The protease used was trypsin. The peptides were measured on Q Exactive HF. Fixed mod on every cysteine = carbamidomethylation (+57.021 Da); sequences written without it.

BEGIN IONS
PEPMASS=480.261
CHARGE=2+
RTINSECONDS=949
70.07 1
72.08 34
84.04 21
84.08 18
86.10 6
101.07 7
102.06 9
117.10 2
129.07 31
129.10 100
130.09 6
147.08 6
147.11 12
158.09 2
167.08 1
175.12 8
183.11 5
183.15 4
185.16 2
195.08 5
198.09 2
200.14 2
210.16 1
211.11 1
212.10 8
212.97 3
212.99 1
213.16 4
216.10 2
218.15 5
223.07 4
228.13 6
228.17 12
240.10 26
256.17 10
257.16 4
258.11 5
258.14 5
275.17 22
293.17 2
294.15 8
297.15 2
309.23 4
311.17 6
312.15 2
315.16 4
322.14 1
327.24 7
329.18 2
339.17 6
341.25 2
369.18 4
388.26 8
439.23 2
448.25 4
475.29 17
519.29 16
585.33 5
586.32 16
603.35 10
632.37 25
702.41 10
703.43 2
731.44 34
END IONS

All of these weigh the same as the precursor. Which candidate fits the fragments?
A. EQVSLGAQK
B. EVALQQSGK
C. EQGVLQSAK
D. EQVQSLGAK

Choose D, EQVQSLGAK. How many b and y ions match? 5 for A, 1 for B, 4 for C and 8 for D.

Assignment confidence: 99%
Assigned peaks:
72.08,imm V
84.04,imm E-H2O
84.08,imm K-NH3
86.10,imm L/I
101.07,imm Q
102.06,a1
129.10,y1-H2O
130.09,y1-NH3
147.11,y1
200.14,y2-H2O
218.15,y2
240.10,b2-H2O
257.16,y3-H2O
258.11,b2
258.14,y3-NH3
275.17,y3
293.17,y6-H2O^2
297.15,VQS-H2O internal
315.16,VQS internal
329.18,a3
339.17,b3-H2O
388.26,y4
475.29,y5
585.33,y6-H2O
586.32,y6-NH3
603.35,y6
702.41,y7